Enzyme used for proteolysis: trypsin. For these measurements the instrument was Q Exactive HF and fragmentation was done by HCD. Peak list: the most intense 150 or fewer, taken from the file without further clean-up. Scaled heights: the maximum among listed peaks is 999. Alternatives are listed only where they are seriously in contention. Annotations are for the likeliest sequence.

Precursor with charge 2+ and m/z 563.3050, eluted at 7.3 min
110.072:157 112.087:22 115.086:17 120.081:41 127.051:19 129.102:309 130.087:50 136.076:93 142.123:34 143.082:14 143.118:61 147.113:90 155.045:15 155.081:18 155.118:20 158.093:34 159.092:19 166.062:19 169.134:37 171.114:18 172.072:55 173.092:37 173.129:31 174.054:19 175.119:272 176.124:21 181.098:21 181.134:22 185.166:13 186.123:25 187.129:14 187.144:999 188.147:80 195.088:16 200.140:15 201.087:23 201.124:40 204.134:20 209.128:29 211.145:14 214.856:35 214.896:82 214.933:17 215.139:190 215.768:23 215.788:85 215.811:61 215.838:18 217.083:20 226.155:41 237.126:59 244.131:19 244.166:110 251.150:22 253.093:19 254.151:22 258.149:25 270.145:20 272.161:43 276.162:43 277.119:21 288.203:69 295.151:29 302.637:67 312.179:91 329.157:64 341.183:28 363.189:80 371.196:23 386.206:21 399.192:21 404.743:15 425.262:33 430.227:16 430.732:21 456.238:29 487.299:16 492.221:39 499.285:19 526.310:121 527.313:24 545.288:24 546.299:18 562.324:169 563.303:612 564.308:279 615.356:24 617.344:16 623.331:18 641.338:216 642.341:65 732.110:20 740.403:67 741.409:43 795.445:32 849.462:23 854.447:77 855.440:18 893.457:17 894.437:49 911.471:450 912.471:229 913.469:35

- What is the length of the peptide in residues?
  10 residues long.

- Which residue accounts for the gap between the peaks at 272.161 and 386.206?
  The step is 114.045; asparagine (N) has residue mass 114.043 and matches it.

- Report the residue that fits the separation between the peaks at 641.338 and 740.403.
  Measured gap 99.065 versus residue mass 99.068: a match to valine (V).

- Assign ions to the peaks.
  175.119: y1 +R, 312.179: y2 +H, 425.262: y3 +L, 526.310: y4 +T, 641.338: y5 +D, 740.403: y6 +V, 854.447: y7 +N, 911.471: y8 +G, 456.238: y8^2, 215.139: b2 +TL, 272.161: b3 +G, 386.206: b4 +N, 158.093: y1-NH3, 295.151: y2-NH3, 623.331: y5-H2O, 893.457: y8-H2O, 894.437: y8-NH3, 254.151: b3-H2O, 187.144: a2, 244.166: a3, 563.303: p^2, 143.118: int. LG-CO, 171.114: int. LG, 172.072: int. GN, 217.083: int. DT, 251.150: int. LH, 110.072: imm H, 112.087: imm R-NH3, 176.124: y1 isotope, 188.147: a2 isotope, 527.313: y4 isotope, 642.341: y5 isotope, 741.409: y6 isotope, 912.471: y8 isotope, 913.469: y8 2nd isotope

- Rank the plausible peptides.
  TLGNVDTLHR 0.99

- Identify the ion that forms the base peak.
  The ion a2 gives the peak at m/z 187.144; it corresponds to the first 2 residues (TL), charge 1+, minus CO.